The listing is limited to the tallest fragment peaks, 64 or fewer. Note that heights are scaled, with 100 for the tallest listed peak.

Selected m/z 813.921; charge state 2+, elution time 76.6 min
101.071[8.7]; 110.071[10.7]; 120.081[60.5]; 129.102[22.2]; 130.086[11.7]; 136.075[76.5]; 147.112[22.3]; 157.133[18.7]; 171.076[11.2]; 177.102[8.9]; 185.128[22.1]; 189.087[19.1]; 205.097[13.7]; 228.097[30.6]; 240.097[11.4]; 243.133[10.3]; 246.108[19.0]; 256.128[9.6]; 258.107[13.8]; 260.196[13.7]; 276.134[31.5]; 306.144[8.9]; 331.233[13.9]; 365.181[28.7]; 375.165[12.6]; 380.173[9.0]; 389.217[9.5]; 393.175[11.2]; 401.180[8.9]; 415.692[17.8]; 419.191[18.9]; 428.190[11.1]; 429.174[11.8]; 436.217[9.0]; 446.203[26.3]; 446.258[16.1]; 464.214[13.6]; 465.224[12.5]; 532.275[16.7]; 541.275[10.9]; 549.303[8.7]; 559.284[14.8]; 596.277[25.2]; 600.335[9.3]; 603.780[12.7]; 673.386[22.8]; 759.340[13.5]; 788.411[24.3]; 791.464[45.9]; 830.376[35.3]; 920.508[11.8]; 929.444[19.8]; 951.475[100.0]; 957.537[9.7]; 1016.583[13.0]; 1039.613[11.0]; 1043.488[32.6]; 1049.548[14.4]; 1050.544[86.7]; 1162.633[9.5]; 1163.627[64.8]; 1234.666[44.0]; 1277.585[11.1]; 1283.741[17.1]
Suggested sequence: STGFALVYDNLDALK
Conf.: very strong
Chemical formula: C74H115N17O24 | Explained intensity: 65% | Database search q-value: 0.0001 | From protein: 40S ribosomal protein S24 (LOC116302886, A0A6P8IMU6) | Position in protein: 70-84 | Residues whose order the peaks leave open: S1-T2, N10-L11
Peak identities: 120.081 [imm(F)] | 129.102 [y1-H2O] | 130.086 [y1-NH3] | 136.075 [imm(Y)] | 147.112 [y1] | 157.133 [int(AL-CO)] | 171.076 [b2-H2O] | 177.102 [int(GF-CO)] | 185.128 [int(AL)] | 189.087 [b2] | 205.097 [int(GF)] | 228.097 [b3-H2O] | 246.108 [b3] | 260.196 [y2] | 276.134 [int(GFA)] | 306.144 [int(TGF)] | 331.233 [y3] | 365.181 [a4] | 375.165 [b4-H2O] | 389.217 [int(GFAL)] | 393.175 [b4] | 436.217 [a5] | 446.203 [b5-H2O] | 446.258 [y4] | 464.214 [b5] | 559.284 [b6-H2O] | 673.386 [y6] | 788.411 [y7] | 951.475 [y8] | 1050.544 [y9] | 1163.627 [y10] | 1234.666 [y11]

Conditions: Species: Actinia fragacea. Conditions of this sample: material: nematocysts; extract: SDT buffer protein extract, trypsin digest. The peptides come from proteins digested with trypsin. Mass spectrometer: Q Exactive HF.